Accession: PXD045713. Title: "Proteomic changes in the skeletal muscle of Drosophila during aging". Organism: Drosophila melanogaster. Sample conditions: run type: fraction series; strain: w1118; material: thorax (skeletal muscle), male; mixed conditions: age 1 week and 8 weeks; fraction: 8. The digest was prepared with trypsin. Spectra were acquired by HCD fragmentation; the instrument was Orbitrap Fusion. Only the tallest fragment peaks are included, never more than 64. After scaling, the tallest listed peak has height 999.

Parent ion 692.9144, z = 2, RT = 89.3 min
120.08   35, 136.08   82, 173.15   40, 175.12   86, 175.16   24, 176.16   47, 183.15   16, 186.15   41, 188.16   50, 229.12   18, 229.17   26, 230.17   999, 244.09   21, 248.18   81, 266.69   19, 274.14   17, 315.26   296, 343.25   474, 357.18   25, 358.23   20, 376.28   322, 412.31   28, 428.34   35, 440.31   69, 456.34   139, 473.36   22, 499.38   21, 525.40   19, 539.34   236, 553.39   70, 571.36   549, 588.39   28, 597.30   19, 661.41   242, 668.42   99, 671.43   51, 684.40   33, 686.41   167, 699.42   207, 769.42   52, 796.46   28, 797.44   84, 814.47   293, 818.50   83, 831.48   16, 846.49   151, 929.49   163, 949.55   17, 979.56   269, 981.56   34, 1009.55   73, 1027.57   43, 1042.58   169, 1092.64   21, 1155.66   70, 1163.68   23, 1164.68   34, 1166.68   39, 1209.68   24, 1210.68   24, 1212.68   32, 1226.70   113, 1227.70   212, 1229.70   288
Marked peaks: 376.28 y1 +K(tmt) | 539.34 y2 +Y | 686.41 y3 +F | 814.47 y4 +Q | 929.49 y5 +D | 1042.58 y6 +L | 343.25 b1 +(tmt)-L | 456.34 b2 +L | 571.36 b3 +D | 699.42 b4 +Q | 846.49 b5 +F | 1009.55 b6 +Y | 796.46 y4-H2O | 797.44 y4-NH3 | 315.26 a1 | 428.34 a2 | 671.43 a4 | 818.50 a5 | 981.56 a6 | 684.40 precursor-NH3 2+ | 229.12 internal LD | 244.09 internal DQ | 357.18 internal LDQ | 120.08 imm. F | 136.08 imm. Y | 230.17 whole tag
Matches:
1) (tmt)-LLDQFYK(tmt), secure
Modifications: a TMT 6/10/11-plex tag on the N-terminus and a TMT 6/10/11-plex tag on K7
Formula: C61[13C]8H107N11[15N]2O16
Calculated mass: 1383.8168 Da
Intensity explained: 67%
Protein match: Fatty acid synthase (FASN3, Q7PLB8)
Residues: 289-295
Species: Drosophila melanogaster
Precursor neutral mass: 1383.814 Da